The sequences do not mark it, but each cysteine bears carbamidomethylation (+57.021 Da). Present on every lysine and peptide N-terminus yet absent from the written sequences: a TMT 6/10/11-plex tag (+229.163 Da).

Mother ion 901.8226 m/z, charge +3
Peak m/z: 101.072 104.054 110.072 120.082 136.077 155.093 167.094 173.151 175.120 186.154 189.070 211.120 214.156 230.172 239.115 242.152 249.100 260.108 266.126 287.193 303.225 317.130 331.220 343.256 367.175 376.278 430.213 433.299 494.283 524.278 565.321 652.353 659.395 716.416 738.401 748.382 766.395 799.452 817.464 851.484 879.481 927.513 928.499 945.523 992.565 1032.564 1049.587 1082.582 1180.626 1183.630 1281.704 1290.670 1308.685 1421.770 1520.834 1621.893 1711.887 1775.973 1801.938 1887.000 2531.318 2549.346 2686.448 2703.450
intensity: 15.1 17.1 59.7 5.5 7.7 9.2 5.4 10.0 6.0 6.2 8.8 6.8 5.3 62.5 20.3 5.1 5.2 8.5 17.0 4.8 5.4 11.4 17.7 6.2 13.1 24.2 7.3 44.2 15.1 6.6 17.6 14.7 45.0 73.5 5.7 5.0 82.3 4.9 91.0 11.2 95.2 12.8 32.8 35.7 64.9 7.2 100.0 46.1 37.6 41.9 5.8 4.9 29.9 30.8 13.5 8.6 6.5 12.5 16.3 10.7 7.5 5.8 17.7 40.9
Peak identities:
101.072 imm Q
104.054 imm M
110.072 imm H
136.077 imm Y
189.070 internal-GM
211.120 internal-TH-CO
214.156 internal-QL-CO
230.172 cleaved tag
239.115 internal-TH
242.152 internal-QL
260.108 internal-MQ
266.126 internal-HQ
303.225 a1
317.130 internal-GMQ
331.220 b1
367.175 internal-THQ
376.278 y1
430.213 internal-LGMQ
433.299 y2
494.283 b2
565.321 b3
652.353 b4
659.395 y4
716.416 y5
738.401 a5
748.382 b5-H2O
766.395 b5
799.452 y6-H2O
817.464 y6
851.484 a6
879.481 b6
927.513 y7-H2O
928.499 y7-NH3
945.523 y7
992.565 b7
1032.564 b8-NH3
1049.587 b8
1082.582 y8
1180.626 b9
1183.630 y9
1290.670 b10-H2O
1308.685 b10
1421.770 b11
1520.834 b12
1621.893 b13
1887.000 b15
2703.450 prec
Possible peptides:
#1 TYASNILGMQLVTHQTGPEGK - firm
PTMs: only the fixed ones; Elemental formula: C113[13C]8H197N29[15N]2O36S; Calculated mass: 2702.4467 Da; Mass error: -0.3 ppm; Bonds covered: 19 of 20; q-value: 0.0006; Source protein: Succinate--CoA ligase [ADP-forming] subunit beta (sucC, Q0KE75); Organism: Cupriavidus necator; Observed mass: 2702.446 Da; Order not fixed by the main ion series: P18-E19

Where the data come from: Source species: Cupriavidus necator H16. The study examines how Cupriavidus necator H16 responds to nitrogen limitation, which induces PHA bioplastic production. Cells were grown 48 h in minimal gluconate medium with full or limited ammonium. They were compared by expression proteomics and by TMT-labelled thermal proteome profiling of intact cells across a heat gradient. Sample conditions: strain: H16; material: cells. Cleavage enzyme: trypsin. For these measurements the instrument was Q Exactive. Fragment m/z values are singly charged equivalents where a charge could be assigned, and as recorded otherwise.